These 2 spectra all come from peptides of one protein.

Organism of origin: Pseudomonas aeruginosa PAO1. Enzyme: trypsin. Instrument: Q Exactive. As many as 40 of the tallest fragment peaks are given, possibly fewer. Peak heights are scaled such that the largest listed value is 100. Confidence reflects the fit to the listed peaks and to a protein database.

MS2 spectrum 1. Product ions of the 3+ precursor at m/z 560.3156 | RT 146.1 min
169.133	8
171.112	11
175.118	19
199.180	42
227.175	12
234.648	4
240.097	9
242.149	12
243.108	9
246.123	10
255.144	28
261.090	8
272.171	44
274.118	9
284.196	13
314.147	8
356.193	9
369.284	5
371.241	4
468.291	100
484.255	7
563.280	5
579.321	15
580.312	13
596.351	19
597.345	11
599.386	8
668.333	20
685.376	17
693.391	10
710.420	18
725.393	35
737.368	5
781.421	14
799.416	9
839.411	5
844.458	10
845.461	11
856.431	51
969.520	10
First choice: LIGLANQIMEQPVPR [high]
Ion assignments: [(171.112, "IG internal"), (175.118, "y1"), (199.180, "a2"), (227.175, "b2"), (234.648, "y4^2"), (242.149, "QI internal"), (243.108, "NQ internal"), (255.144, "y2-NH3"), (261.090, "ME internal"), (272.171, "y2"), (284.196, "b3"), (314.147, "ANQ internal"), (356.193, "NQI internal"), (371.241, "y3"), (468.291, "y4"), (579.321, "y5-NH3"), (596.351, "y5"), (693.391, "b7-NH3"), (710.420, "b7"), (725.393, "y6"), (839.411, "y7-NH3"), (856.431, "y7"), (969.520, "y8")]

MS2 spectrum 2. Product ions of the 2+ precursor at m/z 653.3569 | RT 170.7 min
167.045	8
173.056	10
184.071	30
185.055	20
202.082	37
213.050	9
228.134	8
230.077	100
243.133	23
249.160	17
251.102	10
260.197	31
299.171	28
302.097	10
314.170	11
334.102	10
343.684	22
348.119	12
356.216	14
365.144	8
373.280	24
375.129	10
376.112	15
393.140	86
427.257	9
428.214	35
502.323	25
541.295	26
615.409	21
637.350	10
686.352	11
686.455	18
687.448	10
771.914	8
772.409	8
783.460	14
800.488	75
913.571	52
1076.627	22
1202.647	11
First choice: NDYLNALEILK [high]
Ion assignments: [(202.082, "a2"), (213.050, "b2-NH3"), (228.134, "LN internal"), (230.077, "b2"), (243.133, "LE internal"), (260.197, "y2"), (299.171, "LNA internal"), (314.170, "ALE internal"), (356.216, "LEI internal"), (365.144, "a3"), (373.280, "y3"), (375.129, "b3-H2O"), (376.112, "b3-NH3"), (393.140, "b3"), (427.257, "ALEI internal"), (428.214, "NALE internal"), (502.323, "y4"), (615.409, "y5"), (783.460, "y7-NH3"), (800.488, "y7"), (913.571, "y8"), (1076.627, "y9")]

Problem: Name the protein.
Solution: Aspartokinase (lysC, O69077).

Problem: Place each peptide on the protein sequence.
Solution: LIGLANQIMEQPVPR (50-64), NDYLNALEILK (314-324).

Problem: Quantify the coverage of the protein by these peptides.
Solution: The peptides include 26 of the 412 residues of the protein (6%).